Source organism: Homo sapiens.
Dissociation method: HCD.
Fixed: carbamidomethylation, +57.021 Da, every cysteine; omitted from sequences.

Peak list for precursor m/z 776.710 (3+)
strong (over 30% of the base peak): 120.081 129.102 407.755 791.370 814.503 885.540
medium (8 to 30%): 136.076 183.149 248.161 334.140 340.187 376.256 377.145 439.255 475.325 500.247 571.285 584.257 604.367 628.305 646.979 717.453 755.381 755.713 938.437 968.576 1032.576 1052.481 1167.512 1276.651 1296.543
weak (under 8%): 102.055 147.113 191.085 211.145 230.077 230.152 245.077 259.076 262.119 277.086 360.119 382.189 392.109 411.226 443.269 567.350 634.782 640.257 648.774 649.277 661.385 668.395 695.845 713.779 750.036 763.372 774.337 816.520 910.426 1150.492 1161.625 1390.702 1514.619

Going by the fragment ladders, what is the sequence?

Precursor (3+) at m/z 776.710: neutral mass 2327.108 Da.

Stepping through the y ions from the C-terminus, beginning from water plus a proton (19.018):
y1 147.113: +128.095 = K
y2 248.161: +101.048 = T
y3 376.256: +128.095 = K
y4 475.325: +99.069 = V
y5 604.367: +129.042 = E
y6 717.453: +113.086 = L/I
y7 814.503: +97.050 = P
y8 885.540: +71.037 = A
y9 1032.576: +147.036 = M(+15.99)
y10 1161.625: +129.049 = E
y11 1276.651: +115.026 = D
y12 1390.702: +114.051 = N
From the last y ion to the intact peptide (MH+): 937.41 = a gap, not read here

Reading the b ions from the N-terminus, with a proton (1.007) as the start:
b? 500.247: +499.240 = a gap, not read here
b? 571.285: +71.038 = A
b? 628.305: +57.020 = G
b? 791.370: +163.065 = Y
b? 938.437: +147.067 = F
b? 1052.481: +114.044 = N
b? 1167.512: +115.031 = D
b? 1296.543: +129.031 = E
b? 1514.619: +218.076 = tentatively A + M(+15.99), or M + S, order unknown

These singly charged ions give only part of the sequence: [499.240]AGYFNDEM[Oxidation]APLEVKTK. Each L may be isoleucine.

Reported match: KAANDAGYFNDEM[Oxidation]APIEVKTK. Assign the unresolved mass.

The gap of 499.240 is KAAND, calculated 499.239.
The whole peptide comes to 2327.110 Da, against 2327.108 measured.

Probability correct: 99%
Peaks accounted for:
m/z 102.055: Imm-E
m/z 120.081: Imm-F
m/z 129.102: y1-H2O
m/z 136.076: Imm-Y
m/z 147.113: y1
m/z 183.149: int(PI-CO)
m/z 211.145: int(PI)
m/z 230.077: int(ND)
m/z 230.152: y2-H2O
m/z 245.077: int(DE)
m/z 248.161: y2
m/z 259.076: int(EM[Oxidation]-H2O)
m/z 262.119: int(FN)
m/z 277.086: int(EM[Oxidation])
m/z 340.187: int(PIE)
m/z 376.256: y3
m/z 377.145: int(FND)
m/z 392.109: int(DEM[Oxidation])
m/z 407.755: y7(2+)
m/z 411.226: int(APIE)
m/z 439.255: int(PIEV)
m/z 475.325: y4
m/z 500.247: b5
m/z 567.350: int(PIEVK)
m/z 571.285: b6
m/z 584.257: b11(2+)
m/z 604.367: y5
m/z 628.305: b7
m/z 648.774: b12(2+)
m/z 649.277: b12(2+)+i
m/z 668.395: int(PIEVKT)
m/z 695.845: y12(2+)
m/z 713.779: b13-NH3(2+)
m/z 717.453: y6
m/z 755.381: precursor-CH4SO(3+)
m/z 755.713: precursor-CH4SO(3+)+i
m/z 763.372: a8
m/z 774.337: b8-NH3
m/z 791.370: b8
m/z 814.503: y7
m/z 885.540: y8
m/z 938.437: b9
m/z 968.576: y9-CH4SO
m/z 1032.576: y9
m/z 1052.481: b10
m/z 1161.625: y10
m/z 1167.512: b11
m/z 1276.651: y11
m/z 1296.543: b12
m/z 1390.702: y12
m/z 1514.619: b14